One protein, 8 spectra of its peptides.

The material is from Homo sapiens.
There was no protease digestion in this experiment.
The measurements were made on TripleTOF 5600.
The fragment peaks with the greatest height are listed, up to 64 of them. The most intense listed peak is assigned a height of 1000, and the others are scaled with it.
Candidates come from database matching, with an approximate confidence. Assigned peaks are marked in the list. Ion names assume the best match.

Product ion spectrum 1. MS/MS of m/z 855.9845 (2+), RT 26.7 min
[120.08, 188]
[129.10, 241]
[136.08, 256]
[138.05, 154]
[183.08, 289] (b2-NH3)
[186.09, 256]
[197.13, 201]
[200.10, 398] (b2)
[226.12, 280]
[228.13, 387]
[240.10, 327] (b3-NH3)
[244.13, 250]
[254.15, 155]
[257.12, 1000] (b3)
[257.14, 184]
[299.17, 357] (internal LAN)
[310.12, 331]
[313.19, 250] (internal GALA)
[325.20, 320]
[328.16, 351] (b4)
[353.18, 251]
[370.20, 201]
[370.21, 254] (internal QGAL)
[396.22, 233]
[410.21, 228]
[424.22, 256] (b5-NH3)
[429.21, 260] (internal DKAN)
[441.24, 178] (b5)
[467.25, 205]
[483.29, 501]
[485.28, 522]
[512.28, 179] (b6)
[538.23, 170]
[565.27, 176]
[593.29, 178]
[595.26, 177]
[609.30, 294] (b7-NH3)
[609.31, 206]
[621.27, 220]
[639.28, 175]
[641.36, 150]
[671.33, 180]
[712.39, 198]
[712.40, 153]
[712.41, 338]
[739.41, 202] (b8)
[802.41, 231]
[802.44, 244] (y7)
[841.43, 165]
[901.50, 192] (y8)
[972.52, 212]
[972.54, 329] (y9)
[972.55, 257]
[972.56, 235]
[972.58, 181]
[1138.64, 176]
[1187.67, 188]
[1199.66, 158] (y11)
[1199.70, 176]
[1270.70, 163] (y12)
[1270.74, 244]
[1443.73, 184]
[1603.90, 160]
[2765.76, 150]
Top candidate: AQGALANIAVDKANLEI - 99%

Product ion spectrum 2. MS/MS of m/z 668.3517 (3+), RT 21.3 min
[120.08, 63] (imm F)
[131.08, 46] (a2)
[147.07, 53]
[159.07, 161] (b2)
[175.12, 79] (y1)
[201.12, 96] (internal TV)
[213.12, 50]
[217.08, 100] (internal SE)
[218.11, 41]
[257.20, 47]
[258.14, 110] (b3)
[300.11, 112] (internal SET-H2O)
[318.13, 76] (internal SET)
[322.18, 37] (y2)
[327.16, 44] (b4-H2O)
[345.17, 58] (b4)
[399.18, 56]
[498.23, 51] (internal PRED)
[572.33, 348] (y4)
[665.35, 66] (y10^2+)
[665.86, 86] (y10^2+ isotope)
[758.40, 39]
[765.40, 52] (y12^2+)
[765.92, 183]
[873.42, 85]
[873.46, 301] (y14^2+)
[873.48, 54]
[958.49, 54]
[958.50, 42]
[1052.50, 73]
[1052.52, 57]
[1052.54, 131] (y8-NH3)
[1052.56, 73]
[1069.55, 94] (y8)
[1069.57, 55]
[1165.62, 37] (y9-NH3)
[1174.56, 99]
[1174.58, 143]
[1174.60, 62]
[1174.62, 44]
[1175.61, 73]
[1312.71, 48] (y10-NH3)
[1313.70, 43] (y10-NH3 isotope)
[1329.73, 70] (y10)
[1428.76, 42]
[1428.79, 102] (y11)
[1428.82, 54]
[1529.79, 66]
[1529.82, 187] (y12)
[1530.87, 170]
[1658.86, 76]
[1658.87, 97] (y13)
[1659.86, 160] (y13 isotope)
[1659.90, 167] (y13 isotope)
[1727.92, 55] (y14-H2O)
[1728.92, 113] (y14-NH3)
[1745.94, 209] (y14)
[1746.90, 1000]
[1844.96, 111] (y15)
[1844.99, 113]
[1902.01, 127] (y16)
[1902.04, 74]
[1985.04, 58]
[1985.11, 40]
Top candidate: TGVSETVFLPREDHLFR - 99%

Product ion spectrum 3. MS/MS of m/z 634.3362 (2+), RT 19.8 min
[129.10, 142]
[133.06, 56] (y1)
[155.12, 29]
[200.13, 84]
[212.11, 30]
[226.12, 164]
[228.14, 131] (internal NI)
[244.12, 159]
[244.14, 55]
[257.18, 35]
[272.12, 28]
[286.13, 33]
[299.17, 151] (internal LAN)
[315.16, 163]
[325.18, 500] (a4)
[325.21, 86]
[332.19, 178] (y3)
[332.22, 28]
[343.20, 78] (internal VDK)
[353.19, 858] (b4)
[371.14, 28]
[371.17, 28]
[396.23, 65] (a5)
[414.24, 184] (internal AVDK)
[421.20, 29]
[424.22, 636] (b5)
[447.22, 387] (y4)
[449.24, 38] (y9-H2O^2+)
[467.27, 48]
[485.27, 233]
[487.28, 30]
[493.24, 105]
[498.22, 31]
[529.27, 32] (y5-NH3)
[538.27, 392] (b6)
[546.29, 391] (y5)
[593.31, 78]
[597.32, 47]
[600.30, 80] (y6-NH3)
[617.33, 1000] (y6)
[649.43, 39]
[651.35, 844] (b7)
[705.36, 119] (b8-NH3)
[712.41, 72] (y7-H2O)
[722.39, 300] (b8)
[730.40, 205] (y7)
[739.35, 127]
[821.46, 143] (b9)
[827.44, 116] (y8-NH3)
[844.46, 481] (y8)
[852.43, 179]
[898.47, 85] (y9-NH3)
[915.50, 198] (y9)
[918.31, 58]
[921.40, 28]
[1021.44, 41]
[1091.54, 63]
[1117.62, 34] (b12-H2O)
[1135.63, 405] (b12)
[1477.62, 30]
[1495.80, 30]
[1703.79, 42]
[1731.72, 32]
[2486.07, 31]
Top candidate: (pyro)-QGALANIAVDKAN - 99%

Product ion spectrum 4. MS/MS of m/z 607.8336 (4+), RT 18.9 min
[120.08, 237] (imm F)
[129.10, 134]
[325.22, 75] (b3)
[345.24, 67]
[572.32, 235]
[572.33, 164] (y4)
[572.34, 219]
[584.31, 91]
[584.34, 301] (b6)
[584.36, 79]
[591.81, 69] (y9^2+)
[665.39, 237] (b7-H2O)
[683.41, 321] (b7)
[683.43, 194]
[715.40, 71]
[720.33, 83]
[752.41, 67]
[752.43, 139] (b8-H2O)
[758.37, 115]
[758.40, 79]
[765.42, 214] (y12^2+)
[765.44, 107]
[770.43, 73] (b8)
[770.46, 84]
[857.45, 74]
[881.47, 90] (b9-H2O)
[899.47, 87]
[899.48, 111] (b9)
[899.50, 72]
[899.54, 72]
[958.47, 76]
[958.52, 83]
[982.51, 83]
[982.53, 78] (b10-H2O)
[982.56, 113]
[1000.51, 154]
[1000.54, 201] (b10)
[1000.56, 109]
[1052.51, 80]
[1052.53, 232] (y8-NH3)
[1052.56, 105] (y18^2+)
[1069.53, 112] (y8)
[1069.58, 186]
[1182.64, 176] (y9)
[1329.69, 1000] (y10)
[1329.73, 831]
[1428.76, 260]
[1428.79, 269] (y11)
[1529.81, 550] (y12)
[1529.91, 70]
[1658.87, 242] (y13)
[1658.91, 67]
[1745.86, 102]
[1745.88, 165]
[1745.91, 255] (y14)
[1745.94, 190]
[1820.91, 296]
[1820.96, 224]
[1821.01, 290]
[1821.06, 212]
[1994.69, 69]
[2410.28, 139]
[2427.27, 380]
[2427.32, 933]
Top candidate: KPVTTGVSETVFLPREDHLFR - 99%

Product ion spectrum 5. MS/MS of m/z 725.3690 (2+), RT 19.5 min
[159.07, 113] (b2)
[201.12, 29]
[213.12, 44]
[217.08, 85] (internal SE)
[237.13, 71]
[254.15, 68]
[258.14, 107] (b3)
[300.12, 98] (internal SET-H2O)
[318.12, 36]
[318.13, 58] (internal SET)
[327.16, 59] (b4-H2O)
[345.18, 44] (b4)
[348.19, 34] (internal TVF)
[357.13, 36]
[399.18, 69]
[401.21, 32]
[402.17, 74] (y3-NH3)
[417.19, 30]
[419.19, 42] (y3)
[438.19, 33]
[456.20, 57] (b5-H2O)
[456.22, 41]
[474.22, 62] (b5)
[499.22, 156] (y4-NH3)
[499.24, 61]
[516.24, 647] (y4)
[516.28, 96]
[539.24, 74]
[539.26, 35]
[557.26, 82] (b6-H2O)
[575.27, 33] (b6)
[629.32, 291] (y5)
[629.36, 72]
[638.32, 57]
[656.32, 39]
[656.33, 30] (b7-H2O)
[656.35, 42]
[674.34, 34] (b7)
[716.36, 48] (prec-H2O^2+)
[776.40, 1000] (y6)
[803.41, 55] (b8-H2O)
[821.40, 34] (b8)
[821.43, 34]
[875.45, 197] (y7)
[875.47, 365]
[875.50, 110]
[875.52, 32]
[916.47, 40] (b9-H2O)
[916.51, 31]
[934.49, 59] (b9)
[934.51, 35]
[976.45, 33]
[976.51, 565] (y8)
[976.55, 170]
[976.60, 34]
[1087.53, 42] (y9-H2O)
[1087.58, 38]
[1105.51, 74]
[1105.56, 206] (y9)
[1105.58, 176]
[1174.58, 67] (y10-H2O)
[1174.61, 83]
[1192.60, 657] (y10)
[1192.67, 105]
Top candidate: TGVSETVFLPRED - 99%

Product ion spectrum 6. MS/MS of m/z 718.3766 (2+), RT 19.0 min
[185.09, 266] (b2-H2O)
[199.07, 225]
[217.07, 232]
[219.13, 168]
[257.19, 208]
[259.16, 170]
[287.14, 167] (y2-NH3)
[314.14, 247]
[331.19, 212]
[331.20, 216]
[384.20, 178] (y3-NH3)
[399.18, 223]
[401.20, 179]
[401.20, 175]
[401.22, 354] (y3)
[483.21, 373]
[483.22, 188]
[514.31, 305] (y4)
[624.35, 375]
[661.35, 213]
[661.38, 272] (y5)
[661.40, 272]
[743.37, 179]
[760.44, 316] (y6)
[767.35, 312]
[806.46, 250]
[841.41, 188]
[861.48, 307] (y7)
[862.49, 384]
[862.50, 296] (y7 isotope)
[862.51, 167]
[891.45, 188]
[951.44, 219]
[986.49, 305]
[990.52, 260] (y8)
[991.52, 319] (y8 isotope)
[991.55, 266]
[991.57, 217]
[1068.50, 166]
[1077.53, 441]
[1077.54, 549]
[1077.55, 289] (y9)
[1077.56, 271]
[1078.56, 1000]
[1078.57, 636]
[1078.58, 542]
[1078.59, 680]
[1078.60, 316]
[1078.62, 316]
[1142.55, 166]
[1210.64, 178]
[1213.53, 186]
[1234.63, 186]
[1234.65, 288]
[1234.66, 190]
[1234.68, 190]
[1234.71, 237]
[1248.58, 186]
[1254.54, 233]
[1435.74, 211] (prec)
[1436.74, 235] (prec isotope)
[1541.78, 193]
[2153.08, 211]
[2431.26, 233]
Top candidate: TTGVSETVFLPRE - 99%

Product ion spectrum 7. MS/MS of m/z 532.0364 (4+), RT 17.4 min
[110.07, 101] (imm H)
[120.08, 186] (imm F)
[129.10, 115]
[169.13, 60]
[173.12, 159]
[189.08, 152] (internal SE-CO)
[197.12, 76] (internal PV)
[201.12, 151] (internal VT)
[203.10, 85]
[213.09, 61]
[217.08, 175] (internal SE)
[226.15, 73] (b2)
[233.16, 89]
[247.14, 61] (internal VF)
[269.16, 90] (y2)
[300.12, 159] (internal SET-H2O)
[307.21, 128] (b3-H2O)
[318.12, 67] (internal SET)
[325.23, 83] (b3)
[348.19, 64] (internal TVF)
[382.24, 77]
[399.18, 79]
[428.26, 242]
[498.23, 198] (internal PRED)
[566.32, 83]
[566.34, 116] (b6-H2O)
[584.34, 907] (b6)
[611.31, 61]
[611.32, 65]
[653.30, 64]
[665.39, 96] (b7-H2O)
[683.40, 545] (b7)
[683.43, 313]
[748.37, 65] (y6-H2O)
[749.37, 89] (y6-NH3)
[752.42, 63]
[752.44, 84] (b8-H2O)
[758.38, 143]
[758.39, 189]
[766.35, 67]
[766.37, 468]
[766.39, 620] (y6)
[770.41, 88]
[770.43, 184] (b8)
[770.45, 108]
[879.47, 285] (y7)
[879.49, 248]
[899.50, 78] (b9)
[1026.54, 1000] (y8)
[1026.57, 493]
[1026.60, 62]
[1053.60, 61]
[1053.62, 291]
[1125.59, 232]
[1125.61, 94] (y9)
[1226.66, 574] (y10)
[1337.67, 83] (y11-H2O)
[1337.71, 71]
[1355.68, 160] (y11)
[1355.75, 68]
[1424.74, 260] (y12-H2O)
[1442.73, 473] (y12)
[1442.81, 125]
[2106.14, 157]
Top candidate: KPVTTGVSETVFLPREDHL - 99%

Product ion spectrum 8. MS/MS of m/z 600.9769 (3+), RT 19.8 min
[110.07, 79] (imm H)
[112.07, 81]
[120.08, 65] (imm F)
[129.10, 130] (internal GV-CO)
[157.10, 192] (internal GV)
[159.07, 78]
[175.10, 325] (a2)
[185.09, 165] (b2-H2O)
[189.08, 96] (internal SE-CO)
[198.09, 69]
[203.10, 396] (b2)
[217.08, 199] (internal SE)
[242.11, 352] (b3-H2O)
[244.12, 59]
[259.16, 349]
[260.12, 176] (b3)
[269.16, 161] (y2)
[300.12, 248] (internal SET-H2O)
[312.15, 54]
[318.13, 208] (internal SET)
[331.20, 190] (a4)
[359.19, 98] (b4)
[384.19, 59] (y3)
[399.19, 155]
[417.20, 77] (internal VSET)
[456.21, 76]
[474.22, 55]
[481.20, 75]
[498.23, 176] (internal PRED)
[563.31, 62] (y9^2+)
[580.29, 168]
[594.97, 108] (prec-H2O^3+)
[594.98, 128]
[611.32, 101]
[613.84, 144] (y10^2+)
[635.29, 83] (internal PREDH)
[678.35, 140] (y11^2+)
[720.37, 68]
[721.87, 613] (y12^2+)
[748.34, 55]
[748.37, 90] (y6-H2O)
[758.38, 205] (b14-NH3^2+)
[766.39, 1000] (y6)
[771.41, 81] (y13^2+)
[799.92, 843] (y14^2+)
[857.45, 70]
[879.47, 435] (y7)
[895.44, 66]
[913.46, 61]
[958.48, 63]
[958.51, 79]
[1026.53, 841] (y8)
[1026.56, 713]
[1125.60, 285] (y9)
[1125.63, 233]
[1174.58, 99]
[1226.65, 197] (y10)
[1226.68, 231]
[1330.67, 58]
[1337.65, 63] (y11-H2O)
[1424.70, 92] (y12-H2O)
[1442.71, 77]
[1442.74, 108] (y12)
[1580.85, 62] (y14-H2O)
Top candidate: TTGVSETVFLPREDHL - 99%

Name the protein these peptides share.
HLA class II histocompatibility antigen, DR alpha chain (HLA-DRA, P01903).

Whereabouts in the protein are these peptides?
AQGALANIAVDKANLEI (81-97), QGALANIAVDKAN (82-94), KPVTTGVSETVFLPREDHL (151-169), KPVTTGVSETVFLPREDHLFR (151-171), TTGVSETVFLPRE (154-166), TTGVSETVFLPREDHL (154-169), TGVSETVFLPRED (155-167), TGVSETVFLPREDHLFR (155-171).

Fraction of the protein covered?
15% (38 of 254 residues).